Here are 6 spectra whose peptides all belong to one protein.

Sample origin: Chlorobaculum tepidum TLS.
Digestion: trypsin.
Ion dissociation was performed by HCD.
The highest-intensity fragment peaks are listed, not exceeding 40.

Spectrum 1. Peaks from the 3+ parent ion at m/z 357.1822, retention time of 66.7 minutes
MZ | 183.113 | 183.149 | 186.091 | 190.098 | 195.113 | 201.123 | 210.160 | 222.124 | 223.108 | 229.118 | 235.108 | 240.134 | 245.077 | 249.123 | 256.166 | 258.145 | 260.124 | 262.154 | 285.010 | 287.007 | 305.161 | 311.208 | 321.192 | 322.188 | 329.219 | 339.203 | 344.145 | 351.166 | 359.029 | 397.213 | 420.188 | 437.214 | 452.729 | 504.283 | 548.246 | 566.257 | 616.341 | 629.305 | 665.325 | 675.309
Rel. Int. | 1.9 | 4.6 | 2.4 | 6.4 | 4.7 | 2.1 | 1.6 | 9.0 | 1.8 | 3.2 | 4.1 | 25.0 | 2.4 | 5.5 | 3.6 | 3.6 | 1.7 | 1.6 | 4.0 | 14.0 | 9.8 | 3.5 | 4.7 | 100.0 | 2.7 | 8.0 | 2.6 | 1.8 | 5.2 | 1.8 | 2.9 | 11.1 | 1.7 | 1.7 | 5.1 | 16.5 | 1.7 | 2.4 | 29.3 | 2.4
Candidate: FEKVEDFR
Confidence: near certain
What each peak is: 322.188: y2 | 665.325: y5 | 240.134: internal EK-18 | 566.257: y4 | 437.214: y3 | 305.161: y2-17 | 249.123: a2 | 548.246: y4-18 | 258.145: internal EK | 229.118: internal VE | 420.188: y3-17 | 344.145: internal VED | 245.077: internal ED | 201.123: internal VE-28 | 397.213: y6^2 | 504.283: b4 | 452.729: y7-18^2

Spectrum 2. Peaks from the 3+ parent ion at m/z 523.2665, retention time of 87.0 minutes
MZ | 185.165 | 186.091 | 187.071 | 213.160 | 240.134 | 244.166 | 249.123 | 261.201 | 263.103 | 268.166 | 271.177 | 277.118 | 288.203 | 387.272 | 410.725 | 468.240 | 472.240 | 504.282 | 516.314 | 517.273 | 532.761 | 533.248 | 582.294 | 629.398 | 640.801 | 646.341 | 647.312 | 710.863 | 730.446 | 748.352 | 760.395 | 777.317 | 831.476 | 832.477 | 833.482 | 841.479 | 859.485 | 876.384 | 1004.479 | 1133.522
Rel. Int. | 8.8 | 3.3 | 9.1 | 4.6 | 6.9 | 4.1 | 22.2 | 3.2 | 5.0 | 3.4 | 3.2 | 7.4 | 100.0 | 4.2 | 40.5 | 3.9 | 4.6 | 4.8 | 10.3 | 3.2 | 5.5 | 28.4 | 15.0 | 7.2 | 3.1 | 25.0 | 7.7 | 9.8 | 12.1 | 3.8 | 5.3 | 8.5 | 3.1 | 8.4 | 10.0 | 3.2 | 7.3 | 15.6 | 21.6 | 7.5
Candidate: FEKVEDFRNDIR
Confidence: near certain
What each peak is: 288.203: y2 | 410.725: y6^2 | 533.248: internal DFRN | 646.341: y10^2 | 249.123: a2 | 582.294: y9^2 | 710.863: y11^2 | 277.118: b2 | 532.761: y8^2 | 263.103: internal DF | 504.282: b4 | 472.240: internal KVED | 468.240: y7^2 | 748.352: b6 | 271.177: y2-17 | 517.273: y4 | 640.801: b10^2

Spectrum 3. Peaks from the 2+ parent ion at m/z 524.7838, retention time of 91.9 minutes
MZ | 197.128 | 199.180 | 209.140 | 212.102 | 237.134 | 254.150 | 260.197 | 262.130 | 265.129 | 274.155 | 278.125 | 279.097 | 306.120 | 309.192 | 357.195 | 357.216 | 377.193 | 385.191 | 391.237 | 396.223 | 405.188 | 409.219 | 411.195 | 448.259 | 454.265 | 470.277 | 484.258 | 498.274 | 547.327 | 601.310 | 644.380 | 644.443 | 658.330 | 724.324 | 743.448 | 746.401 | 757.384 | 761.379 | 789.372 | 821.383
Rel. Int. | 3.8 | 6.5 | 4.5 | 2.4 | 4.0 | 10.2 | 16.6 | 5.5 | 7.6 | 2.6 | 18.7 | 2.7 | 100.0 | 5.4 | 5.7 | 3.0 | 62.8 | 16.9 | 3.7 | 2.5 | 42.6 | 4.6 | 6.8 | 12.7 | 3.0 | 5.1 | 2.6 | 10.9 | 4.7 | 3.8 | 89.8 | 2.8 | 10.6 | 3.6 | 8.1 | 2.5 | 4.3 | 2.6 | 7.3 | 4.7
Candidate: (-17.03)-QGHVPVGMLK
Confidence: near certain
What each peak is: 306.120: b3 | 644.380: y6 | 377.193: a4 | 405.188: b4 | 278.125: a3 | 385.191: internal PVGM | 260.197: y2 | 448.259: y4 | 498.274: internal PVGML | 658.330: b7 | 254.150: internal PVG | 743.448: y7 | 789.372: b8 | 547.327: y5 | 209.140: internal HV-28 | 237.134: internal HV | 197.128: internal VP | 601.310: b6 | 391.237: y3 | 761.379: a8

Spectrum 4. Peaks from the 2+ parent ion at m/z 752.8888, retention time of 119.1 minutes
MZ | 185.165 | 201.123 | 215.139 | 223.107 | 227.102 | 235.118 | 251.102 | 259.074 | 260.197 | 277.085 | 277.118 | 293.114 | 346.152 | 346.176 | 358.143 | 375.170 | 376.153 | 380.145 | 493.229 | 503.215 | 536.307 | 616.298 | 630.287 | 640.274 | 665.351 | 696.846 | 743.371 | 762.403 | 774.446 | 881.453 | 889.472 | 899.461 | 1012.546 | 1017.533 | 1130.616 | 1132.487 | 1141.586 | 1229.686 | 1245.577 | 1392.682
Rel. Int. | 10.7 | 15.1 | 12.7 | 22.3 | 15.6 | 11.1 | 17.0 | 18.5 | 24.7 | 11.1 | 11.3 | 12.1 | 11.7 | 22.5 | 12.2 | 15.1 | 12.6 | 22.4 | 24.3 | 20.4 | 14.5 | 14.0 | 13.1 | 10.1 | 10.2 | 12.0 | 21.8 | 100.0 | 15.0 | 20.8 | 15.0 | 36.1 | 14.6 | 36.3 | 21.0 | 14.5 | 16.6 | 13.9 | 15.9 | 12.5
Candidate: ISYEIHPEFELK
Confidence: near certain
What each peak is: 762.403: y6 | 899.461: y7 | 260.197: y2 | 493.229: b4 | 346.176: b3-18 | 380.145: internal SYE | 223.107: internal SY-28 | 743.371: b6 | 881.453: y7-18 | 503.215: internal PEFE | 251.102: internal SY | 1141.586: y9 | 1245.577: b10 | 227.102: internal PE | 201.123: b2 | 1012.546: y8 | 536.307: y4 | 616.298: internal PEFEL | 293.114: internal YE | 277.118: internal EF | 235.118: internal HP | 665.351: y5
Looks chimeric with: EM(+15.99)VIQDTLGNITR [z=2] - 277.085: b2 | 376.153: b3 | 774.446: y7 | 889.472: y8 | 1017.533: y9 | 1130.616: y10 | 1229.686: y11

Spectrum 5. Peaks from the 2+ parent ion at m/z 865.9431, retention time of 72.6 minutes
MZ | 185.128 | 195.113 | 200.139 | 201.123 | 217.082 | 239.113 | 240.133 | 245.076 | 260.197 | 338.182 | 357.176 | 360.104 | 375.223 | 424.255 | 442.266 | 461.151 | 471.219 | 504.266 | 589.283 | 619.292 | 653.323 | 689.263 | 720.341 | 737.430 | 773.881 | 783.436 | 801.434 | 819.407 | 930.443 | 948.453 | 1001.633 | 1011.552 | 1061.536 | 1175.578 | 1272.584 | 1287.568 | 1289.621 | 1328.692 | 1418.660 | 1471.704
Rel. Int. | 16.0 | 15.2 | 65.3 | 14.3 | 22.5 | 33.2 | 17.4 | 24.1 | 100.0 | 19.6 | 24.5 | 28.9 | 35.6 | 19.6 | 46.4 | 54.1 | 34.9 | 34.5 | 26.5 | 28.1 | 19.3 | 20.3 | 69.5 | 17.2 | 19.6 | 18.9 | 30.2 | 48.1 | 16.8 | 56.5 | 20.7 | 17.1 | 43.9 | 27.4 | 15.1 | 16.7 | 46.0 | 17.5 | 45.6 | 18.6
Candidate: IAKENNLEVTDEDIK
Confidence: near certain
What each peak is: 260.197: y2 | 720.341: y6 | 200.139: internal AK | 948.453: y8 | 461.151: internal TDED | 819.407: y7 | 442.266: b4 | 1289.621: y11 | 1418.660: y12 | 1061.536: y9 | 375.223: y3 | 471.219: internal ENNL | 504.266: y4 | 360.104: internal DED | 619.292: y5 | 1175.578: y10 | 357.176: internal NLE | 245.076: internal DE | 217.082: internal TD | 773.881: y13^2 | 424.255: b4-18 | 653.323: b6-17 | 783.436: b7 | 1011.552: b9 | 930.443: y8-18 | 185.128: b2 | 1272.584: y11-17 | 201.123: internal VT

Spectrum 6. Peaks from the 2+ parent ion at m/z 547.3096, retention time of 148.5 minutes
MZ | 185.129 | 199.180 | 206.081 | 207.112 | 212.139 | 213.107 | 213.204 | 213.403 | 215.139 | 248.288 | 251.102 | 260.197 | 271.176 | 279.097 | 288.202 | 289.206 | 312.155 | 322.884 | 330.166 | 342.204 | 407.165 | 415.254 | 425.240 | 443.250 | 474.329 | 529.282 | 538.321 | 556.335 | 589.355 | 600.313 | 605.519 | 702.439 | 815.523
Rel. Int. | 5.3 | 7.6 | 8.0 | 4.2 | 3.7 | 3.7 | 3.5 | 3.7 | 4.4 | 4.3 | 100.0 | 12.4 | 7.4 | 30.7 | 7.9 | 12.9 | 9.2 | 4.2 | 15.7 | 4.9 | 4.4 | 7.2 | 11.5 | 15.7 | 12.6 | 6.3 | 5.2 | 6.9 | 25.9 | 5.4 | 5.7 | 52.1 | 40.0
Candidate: DYIIDTILK
Confidence: near certain
What each peak is: 251.102: a2 | 702.439: y6 | 815.523: y7 | 279.097: b2 | 589.355: y5 | 443.250: internal IIDT | 330.166: internal IDT | 474.329: y4 | 260.197: y2 | 312.155: internal IDT-18 | 342.204: internal IID | 215.139: internal TI

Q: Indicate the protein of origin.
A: Trigger factor (tig, Q8KB57).

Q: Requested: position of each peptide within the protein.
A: QGHVPVGMLK (46-55), ISYEIHPEFELK (106-117), FEKVEDFR (255-262), FEKVEDFRNDIR (255-266), IAKENNLEVTDEDIK (351-365), DYIIDTILK (394-402).

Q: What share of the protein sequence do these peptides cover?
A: 14% of the protein: 58 of 426 residues.